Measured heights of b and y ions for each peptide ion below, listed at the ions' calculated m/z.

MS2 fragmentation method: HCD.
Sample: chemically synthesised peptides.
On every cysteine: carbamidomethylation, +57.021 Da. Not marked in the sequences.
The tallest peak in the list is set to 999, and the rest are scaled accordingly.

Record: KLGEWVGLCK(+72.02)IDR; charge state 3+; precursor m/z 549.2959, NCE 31
- 175.119 ; intensité 999 "y1"
- 202.119 ; intensité 11 "y3^2"
- 242.186 ; intensité 32 "b2"
- 290.146 ; intensité 485 "y2"
- 299.208 ; intensité 44 "b3"
- 302.177 ; intensité 107 "y4^2"
- 307.668 ; intensité 75 "b5^2"
- 385.713 ; intensité 33 "b7^2"
- 403.230 ; intensité 946 "y3"
- 428.250 ; intensité 182 "b4"
- 442.255 ; intensité 78 "b8^2"
- 467.245 ; intensité 80 "y7^2"
- 603.346 ; intensité 830 "y4"
- 609.819 ; intensité 30 "y9^2"
- 614.330 ; intensité 733 "b5"
- 678.871 ; intensité 28 "b11^2"
- 702.851 ; intensité 19 "y11^2"
- 713.398 ; intensité 268 "b6"
- 770.420 ; intensité 807 "b7"
- 876.461 ; intensité 25 "y6"
- 883.504 ; intensité 283 "b8"
- 933.482 ; intensité 197 "y7"

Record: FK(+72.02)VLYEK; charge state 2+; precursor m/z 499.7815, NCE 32
- 147.113 ; intensité 579 "y1"
- 276.155 ; intensité 254 "y2"
- 348.192 ; intensité 697 "b2"
- 362.207 ; intensité 18 "b5^2"
- 426.247 ; intensité 49 "y6^2"
- 439.219 ; intensité 344 "y3"
- 447.260 ; intensité 310 "b3"
- 552.303 ; intensité 440 "y4"
- 560.344 ; intensité 62 "b4"
- 651.371 ; intensité 999 "y5"
- 723.408 ; intensité 14 "b5"
- 851.487 ; intensité 427 "y6"

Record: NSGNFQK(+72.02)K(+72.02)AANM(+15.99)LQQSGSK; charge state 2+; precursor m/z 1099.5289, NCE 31
- 147.113 ; intensité 275 "y1"
- 202.082 ; intensité 80 "b2"
- 234.145 ; intensité 61 "y2"
- 259.104 ; intensité 269 "b3"
- 378.198 ; intensité 855 "y4"
- 506.257 ; intensité 234 "y5"
- 520.215 ; intensité 911 "b5"
- 634.315 ; intensité 61 "y6"
- 648.274 ; intensité 611 "b6"
- 726.333 ; intensité 54 "b12^2"
- 747.400 ; intensité 563 "y7"
- 913.459 ; intensité 312 "y15^2"
- 1008.478 ; intensité 999 "y9"
- 1042.507 ; intensité 208 "y18^2"
- 1048.506 ; intensité 239 "b8"
- 1079.515 ; intensité 125 "y10"
- 1150.552 ; intensité 592 "y11"
- 1350.668 ; intensité 245 "y12"
- 1451.658 ; intensité 283 "b12"
- 1550.784 ; intensité 213 "y13"

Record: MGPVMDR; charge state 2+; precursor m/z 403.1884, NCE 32
- 175.119 ; intensité 356 "y1"
- 189.069 ; intensité 148 "b2"
- 260.631 ; intensité 10 "y4^2"
- 286.122 ; intensité 63 "b3"
- 290.146 ; intensité 77 "y2"
- 309.157 ; intensité 999 "y5^2"
- 337.668 ; intensité 148 "y6^2"
- 385.190 ; intensité 54 "b4"
- 421.186 ; intensité 689 "y3"
- 516.231 ; intensité 3 "b5"
- 520.255 ; intensité 470 "y4"
- 617.308 ; intensité 468 "y5"
- 631.258 ; intensité 3 "b6"
- 674.329 ; intensité 929 "y6"

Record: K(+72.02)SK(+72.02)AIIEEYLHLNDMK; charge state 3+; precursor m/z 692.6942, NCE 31
- 147.113 ; intensité 999 "y1"
- 254.115 ; intensité 30 "y4^2"
- 278.153 ; intensité 554 "y2"
- 288.155 ; intensité 262 "b2"
- 379.187 ; intensité 132 "y6^2"
- 393.180 ; intensité 56 "y3"
- 435.729 ; intensité 25 "y7^2"
- 488.271 ; intensité 481 "b3"
- 507.223 ; intensité 210 "y4"
- 522.285 ; intensité 123 "b8^2"
- 559.309 ; intensité 210 "b4"
- 581.782 ; intensité 27 "y9^2"
- 620.307 ; intensité 171 "y5"
- 646.303 ; intensité 340 "y10^2"
- 672.393 ; intensité 115 "b5"
- 702.845 ; intensité 112 "y11^2"
- 757.366 ; intensité 324 "y6"
- 759.387 ; intensité 290 "y12^2"
- 794.906 ; intensité 42 "y13^2"
- 870.450 ; intensité 409 "y7"
- 894.964 ; intensité 77 "y14^2"
- 965.485 ; intensité 7 "b15^2"
- 1033.514 ; intensité 169 "y8"
- 1043.562 ; intensité 33 "b8"
- 1162.556 ; intensité 69 "y9"
- 1291.599 ; intensité 161 "y10"
- 1404.683 ; intensité 65 "y11"
- 1517.767 ; intensité 18 "y12"
- 1588.804 ; intensité 24 "y13"

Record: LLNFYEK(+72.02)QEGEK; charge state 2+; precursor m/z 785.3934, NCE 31
- 147.113 ; intensité 999 "y1"
- 227.175 ; intensité 955 "b2"
- 333.177 ; intensité 374 "y3"
- 341.218 ; intensité 774 "b3"
- 462.219 ; intensité 157 "y4"
- 488.287 ; intensité 159 "b4"
- 541.754 ; intensité 53 "y8^2"
- 590.278 ; intensité 413 "y5"
- 615.288 ; intensité 85 "y9^2"
- 651.350 ; intensité 21 "b5"
- 712.341 ; intensité 15 "b11^2"
- 790.394 ; intensité 803 "y6"
- 919.437 ; intensité 664 "y7"
- 1082.500 ; intensité 555 "y8"
- 1229.568 ; intensité 443 "y9"
- 1343.611 ; intensité 416 "y10"